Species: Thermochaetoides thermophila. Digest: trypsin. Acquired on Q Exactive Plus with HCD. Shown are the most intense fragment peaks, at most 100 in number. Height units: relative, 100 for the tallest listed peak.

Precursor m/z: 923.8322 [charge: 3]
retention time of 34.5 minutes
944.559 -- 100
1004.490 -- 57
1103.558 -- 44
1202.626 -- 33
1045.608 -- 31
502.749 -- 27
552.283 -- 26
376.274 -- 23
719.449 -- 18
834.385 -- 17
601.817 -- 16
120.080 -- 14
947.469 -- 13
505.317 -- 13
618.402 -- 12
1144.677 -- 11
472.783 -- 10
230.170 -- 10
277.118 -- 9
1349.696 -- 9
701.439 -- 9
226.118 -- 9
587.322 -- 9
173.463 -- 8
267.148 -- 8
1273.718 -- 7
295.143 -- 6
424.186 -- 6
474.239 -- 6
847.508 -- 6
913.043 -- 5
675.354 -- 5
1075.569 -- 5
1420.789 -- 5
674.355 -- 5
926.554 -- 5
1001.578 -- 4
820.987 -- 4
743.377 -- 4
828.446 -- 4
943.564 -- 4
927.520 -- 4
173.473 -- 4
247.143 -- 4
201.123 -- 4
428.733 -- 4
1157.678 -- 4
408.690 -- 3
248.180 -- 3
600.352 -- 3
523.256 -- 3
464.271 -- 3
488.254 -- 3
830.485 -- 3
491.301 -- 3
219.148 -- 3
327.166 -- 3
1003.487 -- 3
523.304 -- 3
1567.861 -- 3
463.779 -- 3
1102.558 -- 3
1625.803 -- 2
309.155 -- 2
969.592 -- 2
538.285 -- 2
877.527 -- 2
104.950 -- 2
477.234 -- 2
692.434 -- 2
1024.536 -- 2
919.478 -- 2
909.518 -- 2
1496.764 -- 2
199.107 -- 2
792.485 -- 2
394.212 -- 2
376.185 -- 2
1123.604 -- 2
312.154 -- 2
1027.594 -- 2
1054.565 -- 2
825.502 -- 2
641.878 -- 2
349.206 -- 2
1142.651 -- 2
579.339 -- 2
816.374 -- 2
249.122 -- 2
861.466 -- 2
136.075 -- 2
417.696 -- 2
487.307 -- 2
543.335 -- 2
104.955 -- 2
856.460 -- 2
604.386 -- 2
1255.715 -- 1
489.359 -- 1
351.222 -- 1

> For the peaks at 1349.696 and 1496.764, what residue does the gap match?
Observed 147.068, residue mass 147.068, matched to phenylalanine (F).

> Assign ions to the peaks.
376.274 y1 +K(+229.16), 505.317 y2 +E, 618.402 y3 +L, 719.449 y4 +T, 847.508 y5 +Q, 944.559 y6 +P, 472.783 y6++, 1045.608 y7 +T, 523.304 y7++, 1144.677 y8 +V, 1273.718 y9 +E, 1420.789 y10 +F, 1567.861 y11 +F, 488.254 b2 +(+229.16)-EE, 587.322 b3 +V, 674.355 b4 +S, 834.385 b5 +C(+57.02), 947.469 b6 +L, 1004.490 b7 +G, 1103.558 b8 +V, 1202.626 b9 +V, 1349.696 b10 +F, 1496.764 b11 +F, 1625.803 b12 +E, 487.307 y2-H2O, 701.439 y4-H2O, 351.222 y4-H2O++, 830.485 y5-NH3, 926.554 y6-H2O, 463.779 y6-H2O++, 464.271 y6-NH3++, 1027.594 y7-H2O, 1255.715 y9-H2O, 816.374 b5-H2O, 919.478 a6, 1075.569 a8, 199.107 internal TP, 201.123 internal VT, 219.148 internal VF-CO, 226.118 internal PQ, 247.143 internal VF, 249.122 internal FE-CO, 267.148 internal FF-CO, 277.118 internal FE, 295.143 internal FF, 309.155 internal TPQ-H2O, 327.166 internal TPQ, 376.185 internal FEV, 394.212 internal VFF, 424.186 internal FFE, 477.234 internal FEVT, 523.256 internal VFFE, 120.080 Imm-F, 230.170 whole tag

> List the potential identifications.
(+229.16)-EEVSC(+57.02)LGVVFFEVTPQTLEK(+229.16)
Estimated probability: 99%

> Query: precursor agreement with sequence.
Theoretical m/z = 923.8310, thus error = +1.3 ppm.